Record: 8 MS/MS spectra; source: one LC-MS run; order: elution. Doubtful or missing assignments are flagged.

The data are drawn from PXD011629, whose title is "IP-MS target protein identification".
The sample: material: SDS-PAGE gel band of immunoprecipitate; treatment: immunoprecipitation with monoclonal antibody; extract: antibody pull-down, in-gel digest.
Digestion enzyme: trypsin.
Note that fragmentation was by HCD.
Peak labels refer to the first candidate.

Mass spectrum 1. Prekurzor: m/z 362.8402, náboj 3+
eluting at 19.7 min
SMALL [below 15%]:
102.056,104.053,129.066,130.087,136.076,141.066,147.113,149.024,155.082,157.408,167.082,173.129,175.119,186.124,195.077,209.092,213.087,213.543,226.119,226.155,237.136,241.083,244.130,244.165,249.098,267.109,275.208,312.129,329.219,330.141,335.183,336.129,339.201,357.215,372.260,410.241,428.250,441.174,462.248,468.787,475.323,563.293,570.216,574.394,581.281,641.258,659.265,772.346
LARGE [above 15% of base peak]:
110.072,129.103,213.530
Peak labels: -
Match: unassigned

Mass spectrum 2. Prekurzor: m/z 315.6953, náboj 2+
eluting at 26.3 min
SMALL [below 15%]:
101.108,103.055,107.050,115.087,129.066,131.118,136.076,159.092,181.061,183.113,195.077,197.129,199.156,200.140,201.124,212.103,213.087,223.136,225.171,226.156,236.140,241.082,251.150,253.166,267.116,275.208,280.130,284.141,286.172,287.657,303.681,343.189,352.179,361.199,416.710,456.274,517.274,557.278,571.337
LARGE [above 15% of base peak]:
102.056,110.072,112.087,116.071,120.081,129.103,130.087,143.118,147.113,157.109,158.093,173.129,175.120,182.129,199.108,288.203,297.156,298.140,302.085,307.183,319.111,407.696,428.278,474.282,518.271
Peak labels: -
Match: unknown

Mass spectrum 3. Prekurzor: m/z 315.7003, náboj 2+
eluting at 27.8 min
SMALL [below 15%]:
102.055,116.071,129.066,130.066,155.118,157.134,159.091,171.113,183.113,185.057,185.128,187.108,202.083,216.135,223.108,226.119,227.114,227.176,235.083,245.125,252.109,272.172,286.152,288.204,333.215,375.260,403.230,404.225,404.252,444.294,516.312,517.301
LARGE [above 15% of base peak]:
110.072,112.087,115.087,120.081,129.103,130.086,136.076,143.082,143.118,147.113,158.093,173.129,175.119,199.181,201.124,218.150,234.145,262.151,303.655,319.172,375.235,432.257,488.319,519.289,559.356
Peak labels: -
Match: no confident match

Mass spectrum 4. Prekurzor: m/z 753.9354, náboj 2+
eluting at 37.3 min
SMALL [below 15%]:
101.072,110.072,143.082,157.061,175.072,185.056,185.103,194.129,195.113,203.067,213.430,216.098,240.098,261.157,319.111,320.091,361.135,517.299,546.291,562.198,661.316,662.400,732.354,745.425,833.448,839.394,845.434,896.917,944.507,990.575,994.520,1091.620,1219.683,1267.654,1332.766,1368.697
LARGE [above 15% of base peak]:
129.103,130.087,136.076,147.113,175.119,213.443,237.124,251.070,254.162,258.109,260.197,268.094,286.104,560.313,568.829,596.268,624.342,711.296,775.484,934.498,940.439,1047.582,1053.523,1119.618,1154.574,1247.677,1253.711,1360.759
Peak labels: -
Match: not identified

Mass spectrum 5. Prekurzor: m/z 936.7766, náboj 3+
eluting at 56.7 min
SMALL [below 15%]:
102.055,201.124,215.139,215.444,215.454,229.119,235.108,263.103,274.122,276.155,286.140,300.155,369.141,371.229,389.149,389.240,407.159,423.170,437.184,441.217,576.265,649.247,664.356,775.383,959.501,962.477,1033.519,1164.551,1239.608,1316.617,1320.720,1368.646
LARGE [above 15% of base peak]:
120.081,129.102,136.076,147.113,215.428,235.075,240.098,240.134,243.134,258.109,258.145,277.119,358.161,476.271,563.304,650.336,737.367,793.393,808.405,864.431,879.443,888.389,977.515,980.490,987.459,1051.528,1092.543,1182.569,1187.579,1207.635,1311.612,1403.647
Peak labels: -
Match: no peptide assigned

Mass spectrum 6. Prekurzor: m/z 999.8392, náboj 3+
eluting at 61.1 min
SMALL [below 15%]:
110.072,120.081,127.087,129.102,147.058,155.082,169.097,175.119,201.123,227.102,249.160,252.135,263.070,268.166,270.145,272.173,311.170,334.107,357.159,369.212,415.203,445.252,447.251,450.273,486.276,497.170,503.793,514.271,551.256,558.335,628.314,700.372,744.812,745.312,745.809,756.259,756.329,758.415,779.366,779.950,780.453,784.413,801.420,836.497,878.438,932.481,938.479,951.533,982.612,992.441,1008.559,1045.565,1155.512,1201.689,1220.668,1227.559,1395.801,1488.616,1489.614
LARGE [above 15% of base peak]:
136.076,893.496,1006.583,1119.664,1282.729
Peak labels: -
Match: unknown
Several fragments fit a peptide of similar m/z: GPLM(+15.99)VNSNYYAM(+15.99)DLLYILPTHIQAAR/3 at m/z 999.51, with 155.08 (b2), 175.12 (y1), 268.17 (b3), 415.20 (b4), 445.25 (y4), 514.27 (b5), 558.34 (y5), 628.31 (b6), 893.50 (y8), 1006.58 (y9), 1119.66 (y10), 1155.51 (b10), 1282.73 (y11), 1488.62 (b13)

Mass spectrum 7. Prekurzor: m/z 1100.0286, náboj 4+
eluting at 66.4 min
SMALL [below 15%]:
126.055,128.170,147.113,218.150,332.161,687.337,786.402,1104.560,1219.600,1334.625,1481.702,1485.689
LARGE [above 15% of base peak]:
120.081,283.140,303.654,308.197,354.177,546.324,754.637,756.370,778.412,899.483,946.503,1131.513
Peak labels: -
Match: unknown

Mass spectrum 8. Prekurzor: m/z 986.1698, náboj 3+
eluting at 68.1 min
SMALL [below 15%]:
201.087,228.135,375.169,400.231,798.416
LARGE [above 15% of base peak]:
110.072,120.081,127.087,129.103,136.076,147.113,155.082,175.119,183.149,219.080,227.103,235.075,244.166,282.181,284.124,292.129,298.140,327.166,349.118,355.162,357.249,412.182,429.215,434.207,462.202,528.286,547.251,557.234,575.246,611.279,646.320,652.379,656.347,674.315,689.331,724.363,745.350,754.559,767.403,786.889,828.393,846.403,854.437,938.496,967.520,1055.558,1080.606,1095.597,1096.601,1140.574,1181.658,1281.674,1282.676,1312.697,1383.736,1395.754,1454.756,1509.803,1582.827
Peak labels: -
Match: unassigned
Several fragments fit a peptide of similar m/z: SM(+15.99)NINLWSEITELLYK/2 at m/z 985.50, with 147.11 (y1), 235.08 (b2), 349.12 (b3), 462.20 (b4), 689.33 (b6), 1095.60 (y9), 1281.67 (y10)